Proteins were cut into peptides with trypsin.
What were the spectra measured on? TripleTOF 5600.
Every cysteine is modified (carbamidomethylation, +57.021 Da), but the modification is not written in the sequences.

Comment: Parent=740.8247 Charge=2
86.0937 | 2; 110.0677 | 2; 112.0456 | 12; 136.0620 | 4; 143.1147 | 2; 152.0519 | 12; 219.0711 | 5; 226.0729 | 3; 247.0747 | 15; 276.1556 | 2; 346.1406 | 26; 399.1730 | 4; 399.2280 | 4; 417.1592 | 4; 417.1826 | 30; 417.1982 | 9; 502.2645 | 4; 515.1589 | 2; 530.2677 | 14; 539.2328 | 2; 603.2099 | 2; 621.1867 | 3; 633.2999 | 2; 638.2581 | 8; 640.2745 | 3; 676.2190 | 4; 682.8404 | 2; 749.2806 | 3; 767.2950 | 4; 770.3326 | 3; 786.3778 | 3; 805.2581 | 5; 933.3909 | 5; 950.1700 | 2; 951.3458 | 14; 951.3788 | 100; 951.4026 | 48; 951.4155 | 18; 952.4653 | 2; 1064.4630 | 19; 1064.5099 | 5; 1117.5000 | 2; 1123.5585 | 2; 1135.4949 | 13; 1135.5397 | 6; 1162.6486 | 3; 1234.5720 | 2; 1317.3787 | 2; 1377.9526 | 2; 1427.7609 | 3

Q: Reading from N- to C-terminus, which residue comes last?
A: Lysine, symbol K.

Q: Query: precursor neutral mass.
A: Taking the proton mass 1.00728 off the m/z and then multiplying by 2 gives 1479.635 Da.

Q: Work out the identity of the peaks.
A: 276.1556 y2 | 638.2581 y5 | 767.2950 y6 | 951.3788 y8 | 1064.4630 y9 | 1135.4949 y10 | 1234.5720 y11 | 247.0747 b2 | 346.1406 b3 | 417.1826 b4 | 530.2677 b5 | 749.2806 y6-18 | 1117.5000 y10-18 | 399.1730 b4-18

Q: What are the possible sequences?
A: DMVAIPSESCDEK
Est. probability: 99%

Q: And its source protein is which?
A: Uncharacterized protein YgeY (ygeY, P65809), residues 27 to 39.

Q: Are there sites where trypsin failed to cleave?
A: None present.